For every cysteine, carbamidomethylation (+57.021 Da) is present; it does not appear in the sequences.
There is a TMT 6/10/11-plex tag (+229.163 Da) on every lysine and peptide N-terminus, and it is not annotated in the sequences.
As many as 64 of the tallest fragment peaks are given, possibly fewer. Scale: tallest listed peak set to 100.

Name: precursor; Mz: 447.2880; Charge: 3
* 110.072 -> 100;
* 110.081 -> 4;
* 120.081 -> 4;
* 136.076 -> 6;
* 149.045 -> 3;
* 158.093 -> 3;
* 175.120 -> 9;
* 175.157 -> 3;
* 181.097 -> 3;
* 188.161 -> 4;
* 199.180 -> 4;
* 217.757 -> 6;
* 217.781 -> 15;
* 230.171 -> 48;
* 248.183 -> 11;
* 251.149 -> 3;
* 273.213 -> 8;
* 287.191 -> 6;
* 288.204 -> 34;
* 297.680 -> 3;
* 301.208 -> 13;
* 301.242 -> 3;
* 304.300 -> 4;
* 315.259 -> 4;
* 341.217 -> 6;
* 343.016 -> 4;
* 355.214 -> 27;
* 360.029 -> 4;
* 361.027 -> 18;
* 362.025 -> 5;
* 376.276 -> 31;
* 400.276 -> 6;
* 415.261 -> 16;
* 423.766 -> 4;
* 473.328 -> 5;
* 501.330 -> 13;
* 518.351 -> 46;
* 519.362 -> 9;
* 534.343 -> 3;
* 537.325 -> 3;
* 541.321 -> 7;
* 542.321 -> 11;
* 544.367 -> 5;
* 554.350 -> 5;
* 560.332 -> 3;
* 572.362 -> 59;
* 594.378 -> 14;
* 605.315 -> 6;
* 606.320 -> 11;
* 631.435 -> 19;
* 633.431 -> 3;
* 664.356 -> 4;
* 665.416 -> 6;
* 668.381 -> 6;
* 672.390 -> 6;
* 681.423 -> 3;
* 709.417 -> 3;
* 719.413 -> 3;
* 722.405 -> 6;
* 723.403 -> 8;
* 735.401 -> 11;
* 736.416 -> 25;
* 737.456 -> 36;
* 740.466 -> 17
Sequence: AVTAHLAAK, 0.99
PTMs: only the fixed ones
Calculated monoisotopic mass: 1338.8389 Da
Precursor error: +2.4 ppm
Matched intensity: 49%
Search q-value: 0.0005
Residues the ladder does not order: T3-A4
Assigned peaks:
* 110.072 -> 100 = immonium H;
* 110.081 -> 4 = n/a;
* 120.081 -> 4 = n/a;
* 136.076 -> 6 = n/a;
* 149.045 -> 3 = n/a;
* 158.093 -> 3 = n/a;
* 175.120 -> 9 = n/a;
* 175.157 -> 3 = n/a;
* 181.097 -> 3 = n/a;
* 188.161 -> 4 = n/a;
* 199.180 -> 4 = n/a;
* 217.757 -> 6 = n/a;
* 217.781 -> 15 = n/a;
* 230.171 -> 48 = whole tag;
* 248.183 -> 11 = n/a;
* 251.149 -> 3 = internal-HL;
* 273.213 -> 8 = a1;
* 287.191 -> 6 = n/a;
* 288.204 -> 34 = n/a;
* 297.680 -> 3 = n/a;
* 301.208 -> 13 = b1;
* 301.242 -> 3 = n/a;
* 304.300 -> 4 = n/a;
* 315.259 -> 4 = n/a;
* 341.217 -> 6 = n/a;
* 343.016 -> 4 = n/a;
* 355.214 -> 27 = b5++;
* 360.029 -> 4 = n/a;
* 361.027 -> 18 = n/a;
* 362.025 -> 5 = n/a;
* 376.276 -> 31 = y1;
* 400.276 -> 6 = b2;
* 415.261 -> 16 = n/a;
* 423.766 -> 4 = n/a;
* 473.328 -> 5 = a3;
* 501.330 -> 13 = n/a;
* 518.351 -> 46 = y3;
* 519.362 -> 9 = n/a;
* 534.343 -> 3 = n/a;
* 537.325 -> 3 = n/a;
* 541.321 -> 7 = n/a;
* 542.321 -> 11 = n/a;
* 544.367 -> 5 = a4;
* 554.350 -> 5 = b4-H2O;
* 560.332 -> 3 = n/a;
* 572.362 -> 59 = b4;
* 594.378 -> 14 = n/a;
* 605.315 -> 6 = n/a;
* 606.320 -> 11 = n/a;
* 631.435 -> 19 = y4;
* 633.431 -> 3 = n/a;
* 664.356 -> 4 = n/a;
* 665.416 -> 6 = n/a;
* 668.381 -> 6 = n/a;
* 672.390 -> 6 = n/a;
* 681.423 -> 3 = a5;
* 709.417 -> 3 = b5;
* 719.413 -> 3 = n/a;
* 722.405 -> 6 = n/a;
* 723.403 -> 8 = n/a;
* 735.401 -> 11 = n/a;
* 736.416 -> 25 = n/a;
* 737.456 -> 36 = n/a;
* 740.466 -> 17 = n/a

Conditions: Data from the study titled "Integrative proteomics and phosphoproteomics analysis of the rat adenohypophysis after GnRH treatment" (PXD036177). Species sampled: Rattus norvegicus. Experimental condition: material: adenohypophysis; multiplexed conditions: negative control and GnRH (gonadorelin) treated. Peptides were produced with trypsin as the protease. The fragmentation method was HCD, and the measurements were made on Q Exactive HF.